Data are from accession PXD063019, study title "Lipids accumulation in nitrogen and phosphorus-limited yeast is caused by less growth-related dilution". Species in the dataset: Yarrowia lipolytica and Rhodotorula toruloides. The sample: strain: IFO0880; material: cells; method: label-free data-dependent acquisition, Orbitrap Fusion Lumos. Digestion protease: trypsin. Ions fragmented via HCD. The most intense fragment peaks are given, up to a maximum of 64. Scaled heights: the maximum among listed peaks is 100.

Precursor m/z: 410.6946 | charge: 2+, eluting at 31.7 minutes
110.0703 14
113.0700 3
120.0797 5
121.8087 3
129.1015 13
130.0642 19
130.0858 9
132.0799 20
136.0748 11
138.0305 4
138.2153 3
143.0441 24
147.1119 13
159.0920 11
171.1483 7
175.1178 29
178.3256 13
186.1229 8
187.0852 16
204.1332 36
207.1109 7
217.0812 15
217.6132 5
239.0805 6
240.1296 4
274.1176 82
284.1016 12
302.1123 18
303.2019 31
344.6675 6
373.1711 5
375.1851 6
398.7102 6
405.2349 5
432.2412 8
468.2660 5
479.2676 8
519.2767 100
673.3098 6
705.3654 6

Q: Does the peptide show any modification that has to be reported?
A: No.

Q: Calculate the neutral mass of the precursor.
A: (m/z − 1.00728) × 2 = 819.375 Da.

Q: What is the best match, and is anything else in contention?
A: DWSEVGK
ID confidence: 99%
Alternative assignments: none

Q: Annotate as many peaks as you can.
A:
519.2767 y5
274.1176 a2
204.1332 y2
303.2019 y3
302.1123 b2
217.0812 int SE
147.1119 y1
129.1015 y1-H2O
284.1016 b2-H2O
159.0920 immonium W
130.0858 y1-NH3
186.1229 y2-H2O
432.2412 y4
344.6675 y6-NH3 2+
373.1711 int SEVG